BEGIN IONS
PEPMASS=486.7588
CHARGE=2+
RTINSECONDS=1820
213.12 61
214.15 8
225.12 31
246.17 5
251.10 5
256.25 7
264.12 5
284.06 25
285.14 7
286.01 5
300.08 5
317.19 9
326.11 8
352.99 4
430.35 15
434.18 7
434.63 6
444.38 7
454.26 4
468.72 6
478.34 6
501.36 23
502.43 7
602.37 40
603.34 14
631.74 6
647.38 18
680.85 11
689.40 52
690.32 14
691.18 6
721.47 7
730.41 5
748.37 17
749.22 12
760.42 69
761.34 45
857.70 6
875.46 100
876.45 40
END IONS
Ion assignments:
y2 246.17
y3 317.19
y4 430.35
y5 501.36
y5++ 251.10
y6 602.37
y7 689.40
y8 760.42
y9 875.46
b2 213.12
b3 284.06
y3-NH3 300.08
b5-H2O 454.26
a3 256.25
y5 isotope 502.43
y6 isotope 603.34
y7 isotope 690.32
y9 isotope 876.45
Top hit: PDASTALAAR
Match probability: 99%
Modifications: none; Formula: C40H69N13O15; Calculated monoisotopic mass: 971.5036 Da; Precursor error: -0.6 ppm; Bond coverage: 8 of 9; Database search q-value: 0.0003; Measured neutral mass: 971.503 Da; Order not fixed by the main ion series: A9-R10

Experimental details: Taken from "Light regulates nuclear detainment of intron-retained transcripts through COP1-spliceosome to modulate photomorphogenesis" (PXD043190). The sample under study is from Arabidopsis thaliana. The study asks how light and the E3 ligase COP1 control intron retention and nuclear detainment of intron-retained transcripts through the spliceosome during Arabidopsis seedling photomorphogenesis. For this proteomics part, tagged dominant cop1-6 suppressor proteins (DCS1–DCS6) were immunoprecipitated from overexpression lines, and co-purified proteins were identified to define the DCS interactomes and their links to the spliceosome. Recorded for this sample: genotype: DCS5 overexpression (YFP tag); treatment: immunoprecipitation bait DCS5 (YFP tag). Digest: trypsin. Spectra were acquired by HCD fragmentation; the instrument was Orbitrap Fusion. MS2 resolution: low (0.5 m/z tolerance).